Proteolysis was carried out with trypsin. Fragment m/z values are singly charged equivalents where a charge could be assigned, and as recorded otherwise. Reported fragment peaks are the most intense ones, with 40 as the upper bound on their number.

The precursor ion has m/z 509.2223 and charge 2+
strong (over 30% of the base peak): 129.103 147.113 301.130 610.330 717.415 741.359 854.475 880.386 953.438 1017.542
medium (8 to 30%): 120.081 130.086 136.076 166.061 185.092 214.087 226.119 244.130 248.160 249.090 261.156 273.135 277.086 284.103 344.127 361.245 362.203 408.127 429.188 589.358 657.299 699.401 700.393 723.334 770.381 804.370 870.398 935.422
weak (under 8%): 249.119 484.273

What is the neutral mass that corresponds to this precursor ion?
1016.430 Da, obtained as 2 × (m/z − 1.00728).

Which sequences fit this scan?
1. M[Oxidation]EMTFTNK 0.99

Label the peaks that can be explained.
120.081 [imm. F], 129.103 [y1-18], 130.086 [y1-17], 147.113 [y1], 244.130 [y2-17], 249.090 [a2], 261.156 [y2], 277.086 [b2], 344.127 [b3-64], 362.203 [y3], 408.127 [b3], 741.359 [y6], 870.398 [y7]

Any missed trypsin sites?
No missed sites.

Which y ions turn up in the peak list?
y1, y2, y3, y6 and y7.